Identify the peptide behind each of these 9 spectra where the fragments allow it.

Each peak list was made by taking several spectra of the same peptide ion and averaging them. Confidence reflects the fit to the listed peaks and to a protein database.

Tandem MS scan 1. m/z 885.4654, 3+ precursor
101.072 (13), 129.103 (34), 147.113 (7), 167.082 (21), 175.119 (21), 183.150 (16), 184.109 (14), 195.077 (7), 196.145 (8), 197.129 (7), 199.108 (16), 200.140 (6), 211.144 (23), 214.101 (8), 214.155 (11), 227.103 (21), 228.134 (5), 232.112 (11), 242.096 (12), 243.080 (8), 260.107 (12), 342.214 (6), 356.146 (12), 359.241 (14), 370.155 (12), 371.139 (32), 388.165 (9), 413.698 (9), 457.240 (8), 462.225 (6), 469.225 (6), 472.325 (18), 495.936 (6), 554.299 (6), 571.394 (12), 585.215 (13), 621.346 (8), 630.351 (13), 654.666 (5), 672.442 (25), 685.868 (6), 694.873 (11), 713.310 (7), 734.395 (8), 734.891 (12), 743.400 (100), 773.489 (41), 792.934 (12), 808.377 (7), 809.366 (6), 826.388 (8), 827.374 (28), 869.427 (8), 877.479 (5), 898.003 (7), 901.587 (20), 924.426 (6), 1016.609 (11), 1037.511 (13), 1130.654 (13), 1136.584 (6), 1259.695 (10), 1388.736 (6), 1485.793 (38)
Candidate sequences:
  QMQVGGKDP(ox)LVPEENDKTTVIALR (98%)
Modifications: oxidation on P9 | Theoretical neutral mass: 2653.3745 Da | Explained intensity: 73%
Identified fragments:
101.072 13 a1
129.103 34 none
147.113 7 none
167.082 21 none
175.119 21 y1
183.150 16 none
184.109 14 none
195.077 7 none
196.145 8 none
197.129 7 internal VP
199.108 16 internal PE-CO
200.140 6 internal QV-CO
211.144 23 none
214.101 8 none
214.155 11 none
227.103 21 internal PE
228.134 5 internal QV
232.112 11 a2
242.096 12 b2-H2O
243.080 8 b2-NH3
260.107 12 b2
342.214 6 y3-NH3
356.146 12 internal PEE
359.241 14 y3
370.155 12 b3-H2O
371.139 32 b3-NH3
388.165 9 b3
413.698 9 b8-H2O++
457.240 8 none
462.225 6 none
469.225 6 b4-H2O
472.325 18 y4
495.936 6 none
554.299 6 none
571.394 12 y5
585.215 13 internal PEEND
621.346 8 y11-H2O++
630.351 13 y11++
654.666 5 none
672.442 25 y6
685.868 6 y12-H2O++
694.873 11 y12++
713.310 7 internal PEENDK
734.395 8 y13-H2O++
734.891 12 y13-NH3++
743.400 100 y13++
773.489 41 y7
792.934 12 y14++
808.377 7 none
809.366 6 none
826.388 8 b8-H2O
827.374 28 b8-NH3
869.427 8 none
877.479 5 none
898.003 7 none
901.587 20 y8
924.426 6 none
1016.609 11 y9
1037.511 13 none
1130.654 13 y10
1136.584 6 none
1259.695 10 y11
1388.736 6 y12
1485.793 38 y13

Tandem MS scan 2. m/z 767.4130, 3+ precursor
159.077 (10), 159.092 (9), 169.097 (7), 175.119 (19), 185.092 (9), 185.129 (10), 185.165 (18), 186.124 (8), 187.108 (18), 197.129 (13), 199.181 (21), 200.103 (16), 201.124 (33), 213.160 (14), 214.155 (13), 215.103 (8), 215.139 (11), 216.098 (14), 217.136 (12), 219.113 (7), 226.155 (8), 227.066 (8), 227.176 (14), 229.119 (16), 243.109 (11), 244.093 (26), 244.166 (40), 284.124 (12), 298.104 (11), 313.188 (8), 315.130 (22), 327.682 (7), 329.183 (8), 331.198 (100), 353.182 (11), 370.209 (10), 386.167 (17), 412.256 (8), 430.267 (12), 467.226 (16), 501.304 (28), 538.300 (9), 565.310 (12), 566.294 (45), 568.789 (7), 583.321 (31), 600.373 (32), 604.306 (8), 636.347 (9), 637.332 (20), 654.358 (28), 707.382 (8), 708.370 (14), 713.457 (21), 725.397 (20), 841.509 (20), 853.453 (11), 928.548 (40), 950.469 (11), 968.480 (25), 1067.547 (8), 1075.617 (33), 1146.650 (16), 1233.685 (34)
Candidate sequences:
  QLQNVAAQDVSAFSQIVAVSPK (99%)
Modifications: none | Theoretical neutral mass: 2299.2172 Da | Explained intensity: 80%
Identified fragments:
159.077 10 internal SA
159.092 9 none
169.097 7 internal VS-H2O
175.119 19 none
185.092 9 internal SP
185.129 10 none
185.165 18 internal IV-CO
186.124 8 none
187.108 18 internal VS
197.129 13 none
199.181 21 none
200.103 16 internal AQ
201.124 33 none
213.160 14 internal IV
214.155 13 a2
215.103 8 internal DV
215.139 11 none
216.098 14 internal SQ
217.136 12 none
219.113 7 internal AF
226.155 8 y2-H2O
227.066 8 none
227.176 14 none
229.119 16 none
243.109 11 internal QN
244.093 26 internal QD
244.166 40 y2
284.124 12 none
298.104 11 none
313.188 8 y3-H2O
315.130 22 internal AQD
327.682 7 none
329.183 8 internal SQI
331.198 100 y3
353.182 11 b3-NH3
370.209 10 b3
386.167 17 internal AAQD
412.256 8 y4-H2O
430.267 12 y4
467.226 16 b4-NH3
501.304 28 y5
538.300 9 none
565.310 12 b5-H2O
566.294 45 b5-NH3
568.789 7 none
583.321 31 b5
600.373 32 y6
604.306 8 none
636.347 9 b6-H2O
637.332 20 b6-NH3
654.358 28 b6
707.382 8 b7-H2O
708.370 14 b7-NH3
713.457 21 y7
725.397 20 b7
841.509 20 y8
853.453 11 b8
928.548 40 y9
950.469 11 b9-H2O
968.480 25 b9
1067.547 8 b10
1075.617 33 y10
1146.650 16 y11
1233.685 34 y12

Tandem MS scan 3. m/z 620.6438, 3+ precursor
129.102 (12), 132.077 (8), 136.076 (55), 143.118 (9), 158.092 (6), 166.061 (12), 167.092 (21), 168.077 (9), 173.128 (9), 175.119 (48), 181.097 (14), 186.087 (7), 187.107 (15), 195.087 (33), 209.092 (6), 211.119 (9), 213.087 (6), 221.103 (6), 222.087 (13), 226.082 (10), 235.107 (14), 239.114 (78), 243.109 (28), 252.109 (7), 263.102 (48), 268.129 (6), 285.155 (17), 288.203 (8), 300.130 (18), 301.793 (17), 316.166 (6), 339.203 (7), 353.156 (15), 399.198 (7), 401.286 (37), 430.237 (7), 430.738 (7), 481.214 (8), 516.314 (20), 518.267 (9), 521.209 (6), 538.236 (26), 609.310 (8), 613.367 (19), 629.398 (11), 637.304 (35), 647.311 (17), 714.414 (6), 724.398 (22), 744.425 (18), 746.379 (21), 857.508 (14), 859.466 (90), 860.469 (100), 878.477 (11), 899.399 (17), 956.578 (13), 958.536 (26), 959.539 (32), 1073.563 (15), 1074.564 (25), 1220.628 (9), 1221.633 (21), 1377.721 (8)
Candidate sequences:
  QLTPETMEAIVEQSQR (90%)
Modifications: none | Theoretical neutral mass: 1858.9095 Da | Explained intensity: 17%
Identified fragments:
129.102 12 none
132.077 8 none
136.076 55 none
143.118 9 none
158.092 6 y1-NH3
166.061 12 none
167.092 21 none
168.077 9 none
173.128 9 none
175.119 48 y1
181.097 14 none
186.087 7 none
187.107 15 none
195.087 33 none
209.092 6 none
211.119 9 none
213.087 6 none
221.103 6 none
222.087 13 none
226.082 10 none
235.107 14 none
239.114 78 none
243.109 28 none
252.109 7 none
263.102 48 none
268.129 6 none
285.155 17 none
288.203 8 none
300.130 18 none
301.793 17 none
316.166 6 none
339.203 7 none
353.156 15 none
399.198 7 none
401.286 37 none
430.237 7 y7++
430.738 7 y7++ 13C
481.214 8 none
516.314 20 none
518.267 9 y4
521.209 6 none
538.236 26 none
609.310 8 none
613.367 19 none
629.398 11 none
637.304 35 none
647.311 17 y5
714.414 6 none
724.398 22 none
744.425 18 none
746.379 21 y6
857.508 14 none
859.466 90 y7
860.469 100 none
878.477 11 none
899.399 17 none
956.578 13 none
958.536 26 none
959.539 32 none
1073.563 15 none
1074.564 25 none
1220.628 9 none
1221.633 21 none
1377.721 8 none

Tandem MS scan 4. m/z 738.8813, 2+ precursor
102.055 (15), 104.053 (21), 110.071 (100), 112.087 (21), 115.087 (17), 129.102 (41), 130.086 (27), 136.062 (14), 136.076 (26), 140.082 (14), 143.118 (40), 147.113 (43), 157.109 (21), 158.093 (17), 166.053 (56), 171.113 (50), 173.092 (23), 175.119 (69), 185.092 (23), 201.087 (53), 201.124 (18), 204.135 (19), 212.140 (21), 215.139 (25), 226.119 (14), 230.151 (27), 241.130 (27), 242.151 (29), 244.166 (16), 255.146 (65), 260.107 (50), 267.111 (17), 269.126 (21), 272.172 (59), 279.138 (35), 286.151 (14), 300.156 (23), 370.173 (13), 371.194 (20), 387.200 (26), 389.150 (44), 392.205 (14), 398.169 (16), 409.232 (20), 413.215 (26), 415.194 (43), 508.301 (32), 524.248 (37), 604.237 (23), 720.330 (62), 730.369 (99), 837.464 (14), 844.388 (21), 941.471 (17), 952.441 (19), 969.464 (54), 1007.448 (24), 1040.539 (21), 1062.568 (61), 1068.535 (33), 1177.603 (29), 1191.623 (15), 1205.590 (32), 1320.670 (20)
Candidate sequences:
  REEPQSIEVHPR (99%)
Modifications: none | Theoretical neutral mass: 1475.7481 Da | Explained intensity: 50%
Identified fragments:
102.055 15 immonium E
104.053 21 none
110.071 100 immonium H
112.087 21 immonium R-NH3
115.087 17 none
129.102 41 none
130.086 27 none
136.062 14 none
136.076 26 none
140.082 14 none
143.118 40 none
147.113 43 none
157.109 21 y1-H2O
158.093 17 y1-NH3
166.053 56 none
171.113 50 none
173.092 23 none
175.119 69 y1
185.092 23 none
201.087 53 none
201.124 18 internal SI
204.135 19 none
212.140 21 none
215.139 25 none
226.119 14 internal PQ
230.151 27 none
241.130 27 none
242.151 29 none
244.166 16 none
255.146 65 y2-NH3
260.107 50 none
267.111 17 none
269.126 21 b2-NH3
272.172 59 y2
279.138 35 none
286.151 14 b2
300.156 23 none
370.173 13 none
371.194 20 none
387.200 26 a3
389.150 44 none
392.205 14 y3-NH3
398.169 16 b3-NH3
409.232 20 y3
413.215 26 none
415.194 43 b3
508.301 32 y4
524.248 37 none
604.237 23 none
720.330 62 none
730.369 99 p-NH3++
837.464 14 y7
844.388 21 none
941.471 17 a8
952.441 19 b8-NH3
969.464 54 b8
1007.448 24 none
1040.539 21 a9
1062.568 61 y9
1068.535 33 b9
1177.603 29 a10
1191.623 15 y10
1205.590 32 b10
1320.670 20 y11

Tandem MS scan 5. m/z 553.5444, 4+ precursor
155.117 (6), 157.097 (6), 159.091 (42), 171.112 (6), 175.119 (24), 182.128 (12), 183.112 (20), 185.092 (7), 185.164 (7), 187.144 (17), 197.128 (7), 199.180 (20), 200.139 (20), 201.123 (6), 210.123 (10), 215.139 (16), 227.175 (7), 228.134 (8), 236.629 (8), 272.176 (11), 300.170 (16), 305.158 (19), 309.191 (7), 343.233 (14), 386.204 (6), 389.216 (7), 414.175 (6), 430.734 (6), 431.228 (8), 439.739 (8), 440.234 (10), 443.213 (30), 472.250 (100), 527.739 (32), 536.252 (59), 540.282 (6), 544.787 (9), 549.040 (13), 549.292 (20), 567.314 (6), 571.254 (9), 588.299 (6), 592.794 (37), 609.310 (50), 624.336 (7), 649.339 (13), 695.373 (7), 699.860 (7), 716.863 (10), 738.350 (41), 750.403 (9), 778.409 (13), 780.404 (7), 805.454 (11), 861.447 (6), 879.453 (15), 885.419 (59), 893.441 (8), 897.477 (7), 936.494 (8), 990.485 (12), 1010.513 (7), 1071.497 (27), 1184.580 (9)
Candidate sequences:
  QVVKEGATTLLWFEHPAER (99%)
Modifications: none | Theoretical neutral mass: 2210.1484 Da | Explained intensity: 75%
Identified fragments:
155.117 6 none
157.097 6 none
159.091 42 immonium W
171.112 6 none
175.119 24 y1
182.128 12 none
183.112 20 none
185.092 7 none
185.164 7 none
187.144 17 internal TL-CO
197.128 7 internal TL-H2O
199.180 20 internal LL-CO
200.139 20 a2
201.123 6 none
210.123 10 b2-H2O
215.139 16 internal TL
227.175 7 internal LL
228.134 8 b2
236.629 8 y4++
272.176 11 internal LW-CO
300.170 16 internal LW
305.158 19 y5++
309.191 7 b3-H2O
343.233 14 none
386.204 6 internal KEGA
389.216 7 none
414.175 6 internal FEH
430.734 6 none
431.228 8 none
439.739 8 none
440.234 10 none
443.213 30 y7++
472.250 100 y4
527.739 32 y8-NH3++
536.252 59 y8++
540.282 6 none
544.787 9 none
549.040 13 p-H2O++++
549.292 20 p-NH3++++
567.314 6 b5-NH3
571.254 9 none
588.299 6 none
592.794 37 y9++
609.310 50 y5
624.336 7 b6-NH3
649.339 13 y10++
695.373 7 b7-NH3
699.860 7 y11++
716.863 10 none
738.350 41 y6
750.403 9 none
778.409 13 none
780.404 7 none
805.454 11 none
861.447 6 b15-H2O++
879.453 15 none
885.419 59 y7
893.441 8 none
897.477 7 none
936.494 8 none
990.485 12 none
1010.513 7 none
1071.497 27 y8
1184.580 9 y9

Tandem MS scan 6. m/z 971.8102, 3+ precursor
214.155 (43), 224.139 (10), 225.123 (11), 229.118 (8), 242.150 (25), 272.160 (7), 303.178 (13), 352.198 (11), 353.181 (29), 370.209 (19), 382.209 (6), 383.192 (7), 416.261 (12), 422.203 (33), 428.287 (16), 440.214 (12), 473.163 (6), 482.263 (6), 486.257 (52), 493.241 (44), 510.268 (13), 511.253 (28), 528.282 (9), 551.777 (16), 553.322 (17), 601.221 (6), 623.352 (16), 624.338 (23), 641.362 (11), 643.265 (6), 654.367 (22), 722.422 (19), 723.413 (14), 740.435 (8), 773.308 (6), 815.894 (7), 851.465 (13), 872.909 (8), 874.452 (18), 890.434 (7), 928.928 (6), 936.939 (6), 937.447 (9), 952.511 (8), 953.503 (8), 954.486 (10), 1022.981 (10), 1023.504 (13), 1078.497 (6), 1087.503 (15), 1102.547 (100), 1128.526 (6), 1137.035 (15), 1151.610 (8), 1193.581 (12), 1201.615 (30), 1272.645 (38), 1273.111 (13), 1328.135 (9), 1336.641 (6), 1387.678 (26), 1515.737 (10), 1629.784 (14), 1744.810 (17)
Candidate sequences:
  QLQSALVETAQNN(deam)QDAVMPGYTHLQR (55%)
  QLQSALVETAQN(deam)NQDAVMPGYTHLQR (40%)
Identified fragments (best match):
214.155 43 a2
224.139 10 b2-H2O
225.123 11 b2-NH3
229.118 8 internal VE
242.150 25 b2
272.160 7 internal SAL
303.178 13 y2
352.198 11 b3-H2O
353.181 29 b3-NH3
370.209 19 b3
382.209 6 none
383.192 7 none
416.261 12 y3
422.203 33 none
428.287 16 none
440.214 12 b4-NH3
473.163 6 internal NN(deam)QD
482.263 6 none
486.257 52 y8++
493.241 44 none
510.268 13 b5-H2O
511.253 28 b5-NH3
528.282 9 b5
551.777 16 y9++
553.322 17 y4
601.221 6 none
623.352 16 b6-H2O
624.338 23 b6-NH3
641.362 11 b6
643.265 6 none
654.367 22 y5
722.422 19 b7-H2O
723.413 14 b7-H2O 13C
740.435 8 b7
773.308 6 none
815.894 7 y14++
851.465 13 b8-H2O
872.909 8 y15++
874.452 18 y7
890.434 7 none
928.928 6 none
936.939 6 y16++
937.447 9 y16++ 13C
952.511 8 b9-H2O
953.503 8 b9-NH3
954.486 10 y8-NH3
1022.981 10 y18++
1023.504 13 none
1078.497 6 y19-H2O++
1087.503 15 y19++
1102.547 100 y9
1128.526 6 y20-NH3++
1137.035 15 y20++
1151.610 8 b11-H2O
1193.581 12 y21++
1201.615 30 y10
1272.645 38 y11
1273.111 13 none
1328.135 9 y24-NH3++
1336.641 6 y24++
1387.678 26 y12
1515.737 10 y13
1629.784 14 none
1744.810 17 y15

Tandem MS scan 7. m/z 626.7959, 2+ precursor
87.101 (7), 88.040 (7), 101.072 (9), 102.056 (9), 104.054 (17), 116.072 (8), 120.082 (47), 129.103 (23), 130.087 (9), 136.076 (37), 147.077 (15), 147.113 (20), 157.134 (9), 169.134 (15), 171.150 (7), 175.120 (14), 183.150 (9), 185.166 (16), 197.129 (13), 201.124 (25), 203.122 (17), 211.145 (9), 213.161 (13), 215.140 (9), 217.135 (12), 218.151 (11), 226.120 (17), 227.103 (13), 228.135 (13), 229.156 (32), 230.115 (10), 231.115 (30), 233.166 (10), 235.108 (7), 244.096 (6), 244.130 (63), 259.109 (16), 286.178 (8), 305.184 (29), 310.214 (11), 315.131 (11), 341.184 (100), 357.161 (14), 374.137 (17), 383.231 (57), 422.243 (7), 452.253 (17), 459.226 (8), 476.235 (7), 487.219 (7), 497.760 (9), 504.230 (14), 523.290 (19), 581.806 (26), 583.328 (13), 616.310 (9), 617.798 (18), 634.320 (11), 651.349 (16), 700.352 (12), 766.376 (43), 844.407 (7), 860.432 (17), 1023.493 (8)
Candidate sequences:
  Q(pyro)FDLDQAFSAK (99%)
Modifications: cyclisation to pyroglutamate on Q1 | Theoretical neutral mass: 1251.5772 Da | Explained intensity: 35%
Identified fragments:
87.101 7 none
88.040 7 immonium D
101.072 9 immonium Q
102.056 9 none
104.054 17 none
116.072 8 none
120.082 47 immonium F
129.103 23 y1-H2O
130.087 9 y1-NH3
136.076 37 none
147.077 15 none
147.113 20 y1
157.134 9 none
169.134 15 none
171.150 7 none
175.120 14 none
183.150 9 none
185.166 16 none
197.129 13 none
201.124 25 y2-NH3
203.122 17 none
211.145 9 none
213.161 13 none
215.140 9 none
217.135 12 none
218.151 11 y2
226.120 17 none
227.103 13 none
228.135 13 none
229.156 32 none
230.115 10 none
231.115 30 a2
233.166 10 none
235.108 7 none
244.096 6 none
244.130 63 none
259.109 16 b2
286.178 8 none
305.184 29 y3
310.214 11 none
315.131 11 internal DQA
341.184 100 none
357.161 14 none
374.137 17 b3
383.231 57 none
422.243 7 none
452.253 17 y4
459.226 8 a4
476.235 7 none
487.219 7 b4
497.760 9 none
504.230 14 none
523.290 19 y5
581.806 26 none
583.328 13 none
616.310 9 none
617.798 18 p-H2O++
634.320 11 y6-NH3
651.349 16 y6
700.352 12 none
766.376 43 y7
844.407 7 none
860.432 17 none
1023.493 8 none

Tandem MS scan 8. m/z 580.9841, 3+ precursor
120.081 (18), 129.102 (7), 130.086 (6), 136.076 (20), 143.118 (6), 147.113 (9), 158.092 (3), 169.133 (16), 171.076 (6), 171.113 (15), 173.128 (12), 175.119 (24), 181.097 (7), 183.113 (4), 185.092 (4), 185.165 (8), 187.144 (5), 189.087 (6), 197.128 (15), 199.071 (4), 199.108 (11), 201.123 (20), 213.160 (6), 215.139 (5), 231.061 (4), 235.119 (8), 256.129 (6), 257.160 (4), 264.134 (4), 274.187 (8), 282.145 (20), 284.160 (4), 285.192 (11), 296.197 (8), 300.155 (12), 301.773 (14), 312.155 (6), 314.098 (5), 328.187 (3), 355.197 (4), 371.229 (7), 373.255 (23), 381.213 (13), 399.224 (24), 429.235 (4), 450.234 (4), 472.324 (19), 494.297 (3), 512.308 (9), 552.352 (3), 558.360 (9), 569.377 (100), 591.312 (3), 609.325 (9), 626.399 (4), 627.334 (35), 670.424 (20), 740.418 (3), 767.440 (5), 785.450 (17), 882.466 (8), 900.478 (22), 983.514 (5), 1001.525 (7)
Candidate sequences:
  PTTVIDLTDDTPVVVR (99%)
Modifications: none | Theoretical neutral mass: 1739.9305 Da | Explained intensity: 78%
Identified fragments:
120.081 18 none
129.102 7 none
130.086 6 none
136.076 20 none
143.118 6 none
147.113 9 none
158.092 3 y1-NH3
169.133 16 internal PV-CO
171.076 6 none
171.113 15 a2
173.128 12 internal TV-CO
175.119 24 y1
181.097 7 b2-H2O
183.113 4 internal TV-H2O
185.092 4 none
185.165 8 internal VI-CO
187.144 5 internal LT-CO
189.087 6 none
197.128 15 internal PV
199.071 4 none
199.108 11 b2
201.123 20 internal TV
213.160 6 internal VI
215.139 5 internal LT
231.061 4 internal DD
235.119 8 none
256.129 6 none
257.160 4 y2-NH3
264.134 4 none
274.187 8 y2
282.145 20 b3-H2O
284.160 4 none
285.192 11 y5++
296.197 8 internal PVV
300.155 12 b3
301.773 14 none
312.155 6 none
314.098 5 none
328.187 3 internal VID
355.197 4 none
371.229 7 a4
373.255 23 y3
381.213 13 b4-H2O
399.224 24 b4
429.235 4 internal TVID
450.234 4 none
472.324 19 y4
494.297 3 b5-H2O
512.308 9 b5
552.352 3 y5-NH3
558.360 9 none
569.377 100 y5
591.312 3 none
609.325 9 b6-H2O
626.399 4 none
627.334 35 b6
670.424 20 y6
740.418 3 b7
767.440 5 y7-H2O
785.450 17 y7
882.466 8 y8-H2O
900.478 22 y8
983.514 5 y9-H2O
1001.525 7 y9

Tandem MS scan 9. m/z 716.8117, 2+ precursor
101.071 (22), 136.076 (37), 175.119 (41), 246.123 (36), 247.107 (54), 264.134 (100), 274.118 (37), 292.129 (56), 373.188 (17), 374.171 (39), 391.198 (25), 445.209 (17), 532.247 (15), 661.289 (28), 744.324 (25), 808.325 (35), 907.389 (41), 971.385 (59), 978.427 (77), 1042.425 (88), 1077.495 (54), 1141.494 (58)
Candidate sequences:
  QYVAYM(ox)EQNDR (99%)
Modifications: oxidation on M6 | Theoretical neutral mass: 1431.6089 Da | Explained intensity: 91%
Identified fragments:
101.071 22 a1
136.076 37 immonium Y
175.119 41 y1
246.123 36 none
247.107 54 none
264.134 100 a2
274.118 37 b2-H2O
292.129 56 b2
373.188 17 b3-H2O
374.171 39 b3-NH3
391.198 25 b3
445.209 17 b4-NH3
532.247 15 y4
661.289 28 y5
744.324 25 y6-CH4SO
808.325 35 y6
907.389 41 y7-CH4SO
971.385 59 y7
978.427 77 y8-CH4SO
1042.425 88 y8
1077.495 54 y9-CH4SO
1141.494 58 y9

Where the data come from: The sample was taken from Escherichia coli. Fragmentation type: HCD.